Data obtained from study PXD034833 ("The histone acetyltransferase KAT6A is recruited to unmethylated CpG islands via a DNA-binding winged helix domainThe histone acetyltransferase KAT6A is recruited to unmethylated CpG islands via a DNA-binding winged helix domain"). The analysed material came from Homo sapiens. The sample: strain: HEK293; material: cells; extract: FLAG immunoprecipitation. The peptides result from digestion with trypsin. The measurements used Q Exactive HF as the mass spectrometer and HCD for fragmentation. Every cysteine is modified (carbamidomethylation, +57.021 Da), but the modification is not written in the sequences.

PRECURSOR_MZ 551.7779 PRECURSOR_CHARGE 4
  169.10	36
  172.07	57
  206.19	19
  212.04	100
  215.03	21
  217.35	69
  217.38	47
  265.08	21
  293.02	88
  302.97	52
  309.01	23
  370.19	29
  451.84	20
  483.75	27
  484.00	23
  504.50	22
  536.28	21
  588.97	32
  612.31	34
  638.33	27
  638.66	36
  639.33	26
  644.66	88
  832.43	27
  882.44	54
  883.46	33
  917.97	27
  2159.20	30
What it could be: {"GNTPATGTTQGKKAEGTQNQSK": "uncertain"}
Neutral mass: 2203.082 Da
Ion assignments: y12(2+) (638.33), y17(2+) (882.44), y18(2+) (917.97), y18(3+) (612.31), y19(3+) (644.66), y19(4+) (483.75), b2 (172.07)